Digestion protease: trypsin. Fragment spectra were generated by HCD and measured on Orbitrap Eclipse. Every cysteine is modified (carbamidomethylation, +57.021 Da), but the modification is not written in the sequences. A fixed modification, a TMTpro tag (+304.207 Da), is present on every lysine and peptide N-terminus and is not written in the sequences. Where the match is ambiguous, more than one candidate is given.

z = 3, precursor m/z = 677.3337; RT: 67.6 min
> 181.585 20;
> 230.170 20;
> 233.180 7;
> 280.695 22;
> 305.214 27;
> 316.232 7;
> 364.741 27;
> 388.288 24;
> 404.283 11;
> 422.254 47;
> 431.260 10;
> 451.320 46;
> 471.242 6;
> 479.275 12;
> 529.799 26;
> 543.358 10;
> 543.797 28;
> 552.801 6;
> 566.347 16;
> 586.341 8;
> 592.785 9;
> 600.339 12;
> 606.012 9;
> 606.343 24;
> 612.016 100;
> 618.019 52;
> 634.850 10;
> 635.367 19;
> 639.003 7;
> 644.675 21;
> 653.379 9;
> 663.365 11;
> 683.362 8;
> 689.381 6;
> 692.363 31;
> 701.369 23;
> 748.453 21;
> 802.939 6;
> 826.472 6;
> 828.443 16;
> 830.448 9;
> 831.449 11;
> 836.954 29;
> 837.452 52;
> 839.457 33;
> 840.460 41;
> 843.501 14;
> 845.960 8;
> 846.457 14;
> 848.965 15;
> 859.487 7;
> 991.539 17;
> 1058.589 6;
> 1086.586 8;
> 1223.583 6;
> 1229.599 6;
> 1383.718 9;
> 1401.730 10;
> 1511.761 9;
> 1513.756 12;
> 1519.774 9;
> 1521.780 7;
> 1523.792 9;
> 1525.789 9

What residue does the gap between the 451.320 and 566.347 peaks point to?
The two peaks differ by 115.027; this matches aspartate (D), residue mass 115.027.

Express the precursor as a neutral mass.
2028.979 Da, i.e. (m/z − 1.00728) × 3.

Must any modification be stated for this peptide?
Yes: phosphorylation on S4 and phosphorylation on S9.

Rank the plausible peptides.
VRVS(ph)DNELS(ph)DK [99%]

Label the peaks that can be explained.
280.695: b2(2+), 305.214: intact tag, 364.741: b4-98(2+), 404.283: b1, 422.254: b5-98(2+), 451.320: y1, 471.242: b5(2+), 479.275: b6-98(2+), 543.358: b2-17, 543.797: b7-98(2+), 566.347: y2, 592.785: b7(2+), 600.339: b8-98(2+), 635.367: y3-98, 644.675: p-98(3+), 748.453: y4-98, 843.501: b5-98, 991.539: y6-98, 1086.586: b7-98

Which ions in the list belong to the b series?
b1, b2, b5 and b7.

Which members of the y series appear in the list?
y1 and y2.